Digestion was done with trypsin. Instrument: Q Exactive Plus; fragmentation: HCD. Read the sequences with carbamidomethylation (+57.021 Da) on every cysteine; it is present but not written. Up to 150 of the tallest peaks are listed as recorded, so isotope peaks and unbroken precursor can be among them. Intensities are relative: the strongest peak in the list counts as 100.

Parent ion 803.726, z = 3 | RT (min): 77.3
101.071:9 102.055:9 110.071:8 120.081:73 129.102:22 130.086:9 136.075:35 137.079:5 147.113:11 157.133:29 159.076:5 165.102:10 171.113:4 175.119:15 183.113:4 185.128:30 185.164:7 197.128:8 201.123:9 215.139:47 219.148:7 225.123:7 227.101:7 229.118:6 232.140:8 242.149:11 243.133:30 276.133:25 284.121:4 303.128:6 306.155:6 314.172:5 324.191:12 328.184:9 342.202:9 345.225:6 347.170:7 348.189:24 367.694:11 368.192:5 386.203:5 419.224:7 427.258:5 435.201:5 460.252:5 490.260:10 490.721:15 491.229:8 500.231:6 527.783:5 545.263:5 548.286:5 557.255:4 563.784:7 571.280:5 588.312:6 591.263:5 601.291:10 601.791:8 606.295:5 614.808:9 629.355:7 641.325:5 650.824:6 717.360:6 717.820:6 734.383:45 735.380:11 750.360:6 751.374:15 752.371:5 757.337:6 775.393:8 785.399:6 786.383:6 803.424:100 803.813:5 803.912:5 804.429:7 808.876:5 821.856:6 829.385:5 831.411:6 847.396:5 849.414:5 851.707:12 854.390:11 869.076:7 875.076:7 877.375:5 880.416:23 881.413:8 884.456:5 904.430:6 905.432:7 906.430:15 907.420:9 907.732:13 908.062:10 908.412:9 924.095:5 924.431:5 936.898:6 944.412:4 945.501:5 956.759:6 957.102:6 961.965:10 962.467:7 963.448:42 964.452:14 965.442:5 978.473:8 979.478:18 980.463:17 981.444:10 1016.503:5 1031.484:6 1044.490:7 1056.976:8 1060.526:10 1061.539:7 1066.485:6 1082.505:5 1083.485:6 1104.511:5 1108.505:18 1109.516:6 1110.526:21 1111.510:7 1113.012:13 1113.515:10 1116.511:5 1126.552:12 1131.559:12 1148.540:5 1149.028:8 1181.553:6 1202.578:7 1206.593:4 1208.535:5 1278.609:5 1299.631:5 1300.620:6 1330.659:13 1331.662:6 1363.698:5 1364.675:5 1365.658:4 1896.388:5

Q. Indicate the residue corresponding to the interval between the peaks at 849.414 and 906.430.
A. Difference 57.016, in line with glycine (G) (residue mass 57.021).

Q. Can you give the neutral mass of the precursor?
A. With 1.00728 as the proton mass, (m/z − 1.00728) × 3 = 2408.156 Da.

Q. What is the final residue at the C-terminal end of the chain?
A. Lysine [K].

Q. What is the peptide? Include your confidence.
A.
1. IASNTGGKPSLSDAFGGDPFAASNK (confidence 99%)

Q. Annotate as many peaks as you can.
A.
Imm-F	120.081
y1-H2O	129.102
y1-NH3	130.086
y1	147.113
a2	157.133
b2	185.128
int(AFG)	276.133
int(SNT)	303.128
y3	348.189
y7++	367.694
y7++ iso1	368.192
b4	386.203
y4	419.224
y5	490.260
int(PSLSD)	500.231
b12-H2O++	548.286
b7	601.291
b13-NH3++	606.295
b13++	614.808
b14-H2O++	641.325
y7-NH3	717.360
y7	734.383
y7 iso1	735.380
b18-H2O++	829.385
y8	849.414
y9	906.430
y20++	961.965
y20++ iso1	962.467
y10	963.448
y10 iso1	964.452
b22++	1031.484
b23-NH3++	1066.485
y23-NH3++	1104.511
y11	1110.526
y23++	1113.012
y23++ iso1	1113.515
y24++	1148.540
y12	1181.553

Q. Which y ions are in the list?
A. y1, y3, y4, y5, y7, y8, y9, y10, y11, y12, y20, y23 and y24.